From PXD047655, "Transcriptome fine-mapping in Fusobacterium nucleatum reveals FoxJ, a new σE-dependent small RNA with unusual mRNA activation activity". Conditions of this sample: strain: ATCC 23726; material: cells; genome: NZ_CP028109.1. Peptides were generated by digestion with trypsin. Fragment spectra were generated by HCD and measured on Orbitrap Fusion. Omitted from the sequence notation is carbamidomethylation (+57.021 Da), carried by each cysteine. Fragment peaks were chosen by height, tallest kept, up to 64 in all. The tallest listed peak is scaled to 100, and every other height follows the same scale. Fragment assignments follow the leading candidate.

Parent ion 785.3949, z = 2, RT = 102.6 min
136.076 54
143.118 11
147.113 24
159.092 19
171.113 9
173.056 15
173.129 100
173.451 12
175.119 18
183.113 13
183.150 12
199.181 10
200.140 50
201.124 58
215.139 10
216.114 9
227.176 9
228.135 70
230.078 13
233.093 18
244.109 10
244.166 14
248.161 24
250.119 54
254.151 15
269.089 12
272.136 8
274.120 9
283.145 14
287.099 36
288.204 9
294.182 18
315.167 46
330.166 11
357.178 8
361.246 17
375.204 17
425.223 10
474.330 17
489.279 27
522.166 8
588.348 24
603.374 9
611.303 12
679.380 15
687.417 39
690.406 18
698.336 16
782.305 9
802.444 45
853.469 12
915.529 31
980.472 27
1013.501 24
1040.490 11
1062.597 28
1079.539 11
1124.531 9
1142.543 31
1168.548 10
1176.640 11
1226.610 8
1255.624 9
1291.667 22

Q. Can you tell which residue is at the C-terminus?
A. K (lysine).

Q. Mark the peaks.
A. 147.113 (y1); 248.161 (y2); 361.246 (y3); 474.330 (y4); 603.374 (y5); 690.406 (y6); 853.469 (y7); 1013.501 (y8); 1142.543 (y9); 1255.624 (y10); 201.124 (b2); 315.167 (b3); 1124.531 (y9-H2O); 183.113 (b2-H2O); 173.129 (a2); 330.166 (int. SEL); 357.178 (int. NIE); 136.076 (imm Y)

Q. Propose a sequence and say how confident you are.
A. SLNIECYSELLTK, firm, 99%
Probably mixed in: NYNNFLDVVSLNR, 2+, precursor 784.39. Ions: 175.119 (y1); 489.279 (y4); 588.348 (y5); 687.417 (y6); 802.444 (y7); 915.529 (y8); 1062.597 (y9); 1176.640 (y10)